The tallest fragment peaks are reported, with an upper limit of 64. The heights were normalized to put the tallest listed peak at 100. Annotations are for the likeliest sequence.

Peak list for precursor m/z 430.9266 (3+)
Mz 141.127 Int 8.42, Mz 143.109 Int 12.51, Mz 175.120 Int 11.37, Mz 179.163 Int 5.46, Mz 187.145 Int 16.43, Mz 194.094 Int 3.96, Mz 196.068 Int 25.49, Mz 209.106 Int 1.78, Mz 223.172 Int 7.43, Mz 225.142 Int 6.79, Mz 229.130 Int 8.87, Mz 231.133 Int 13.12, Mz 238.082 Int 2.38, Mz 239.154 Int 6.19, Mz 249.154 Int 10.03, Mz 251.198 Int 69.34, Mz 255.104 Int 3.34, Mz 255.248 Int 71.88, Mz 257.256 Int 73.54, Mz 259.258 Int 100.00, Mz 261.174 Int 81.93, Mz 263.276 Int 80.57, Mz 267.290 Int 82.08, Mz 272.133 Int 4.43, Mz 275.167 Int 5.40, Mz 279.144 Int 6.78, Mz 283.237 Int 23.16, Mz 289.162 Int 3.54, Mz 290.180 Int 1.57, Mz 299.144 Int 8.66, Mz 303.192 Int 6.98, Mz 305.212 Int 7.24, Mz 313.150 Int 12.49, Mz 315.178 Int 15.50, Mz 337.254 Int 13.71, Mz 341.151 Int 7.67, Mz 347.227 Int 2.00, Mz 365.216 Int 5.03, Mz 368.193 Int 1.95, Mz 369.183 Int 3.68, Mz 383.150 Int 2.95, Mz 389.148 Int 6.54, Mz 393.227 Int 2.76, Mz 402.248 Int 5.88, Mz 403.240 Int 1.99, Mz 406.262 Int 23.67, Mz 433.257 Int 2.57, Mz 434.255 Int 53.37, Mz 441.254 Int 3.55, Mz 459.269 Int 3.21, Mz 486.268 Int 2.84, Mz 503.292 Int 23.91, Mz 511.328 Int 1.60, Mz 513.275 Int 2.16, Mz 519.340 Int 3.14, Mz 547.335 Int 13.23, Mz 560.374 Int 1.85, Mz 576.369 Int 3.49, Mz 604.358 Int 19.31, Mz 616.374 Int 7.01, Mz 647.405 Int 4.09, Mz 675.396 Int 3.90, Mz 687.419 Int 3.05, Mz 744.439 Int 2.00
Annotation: 434.255 b1, 503.292 y4, 406.262 a1, 604.358 b3, 547.335 b2, 175.120 y1, 305.212 whole tag, 616.374 y5, 402.248 y3, 272.133 y2-NH3, 647.405 a4, 675.396 b4, 289.162 y2, 576.369 a3, 519.340 a2, 687.419 y6, 486.268 y4-NH3, 744.439 y7
Call: (tmtpro)-EIGALTLNR (99%)
Modifications: a TMTpro tag on the N-terminus | Chemical formula: C50[13C]7H100N14[15N]2O17 | Monoisotopic mass: 1289.7628 Da | Mass error: -3.7 ppm | Matched intensity: 19% | Backbone bonds with an ion: 8 of 8 | Measured neutral mass: 1289.758 Da | Order not fixed by the main ion series: none

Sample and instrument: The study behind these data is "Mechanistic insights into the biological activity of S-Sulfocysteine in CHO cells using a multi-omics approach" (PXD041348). The origin of the sample is Cricetulus griseus. Cell pellets lysed in RIPA, reduced/alkylated, on-bead trypsin digestion (KingFisher), TMTpro 16plex labeling, mixed, high-pH reversed-phase fractionation; nanoLC on Aurora C18 column with timsTOF Pro in DDA-PASEF positive mode. The sample: run type: fraction series; strain: CHO-K1 GS; material: cells; extract: tryptic peptides, high pH reversed-phase fraction; fraction: fraction 3. Digested with trypsin. The mass spectrometer was timsTOF Pro.